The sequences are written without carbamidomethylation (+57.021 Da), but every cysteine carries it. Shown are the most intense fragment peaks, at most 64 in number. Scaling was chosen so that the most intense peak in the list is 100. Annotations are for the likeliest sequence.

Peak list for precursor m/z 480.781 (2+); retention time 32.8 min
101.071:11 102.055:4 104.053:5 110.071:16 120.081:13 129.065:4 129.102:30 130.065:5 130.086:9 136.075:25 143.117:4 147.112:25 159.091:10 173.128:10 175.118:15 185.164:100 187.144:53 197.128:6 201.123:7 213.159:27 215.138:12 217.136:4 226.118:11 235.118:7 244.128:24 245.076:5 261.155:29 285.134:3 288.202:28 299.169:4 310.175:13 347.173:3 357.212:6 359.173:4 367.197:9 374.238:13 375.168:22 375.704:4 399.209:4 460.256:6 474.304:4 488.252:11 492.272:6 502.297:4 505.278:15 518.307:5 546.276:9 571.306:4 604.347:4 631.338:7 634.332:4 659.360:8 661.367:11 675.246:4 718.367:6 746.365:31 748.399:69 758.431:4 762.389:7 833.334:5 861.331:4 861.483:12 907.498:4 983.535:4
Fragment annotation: 147.112 (y(1) +K), 261.155 (y(2) +N), 374.238 (y(3) +I), 505.278 (y(4) +M), 604.347 (y(5) +V), 661.367 (y(6) +G), 748.399 (y(7) +S), 861.483 (y(8) +L), 213.159 (b(2) +VL), 357.212 (b(4) +SG), 129.102 (y(1)-H2O), 130.086 (y(1)-NH3), 244.128 (y(2)-NH3), 488.252 (y(4)-NH3), 185.164 (a(2)), 173.128 (int. LS-CO), 201.123 (int. LS), 359.173 (int. MIN), 375.168 (int. SGVM), 104.053 (M immonium)
Peptide candidates: {"VLSGVMINK": 0.99}
Modified residues: none
Theoretical neutral mass: 959.5474 Da
Share of listed intensity explained: 52%
Bond coverage: 8 of 8
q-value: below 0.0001
Neutral mass: 959.547 Da
Stretches of unproven order: none
Likely also present: ASQTAPQVLFSHR, 3+, precursor 481.26. Ions: 175.118 (y(1)), 399.209 (y(3)), 546.276 (y(4)), 659.360 (y(5)), 758.431 (y(6)), 983.535 (y(8))

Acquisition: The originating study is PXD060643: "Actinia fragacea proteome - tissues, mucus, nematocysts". Source organism: Actinia fragacea. Recorded for this sample: material: nematocysts; extract: SDT buffer protein extract, trypsin digest. Digestion enzyme: trypsin. Recorded on Q Exactive HF.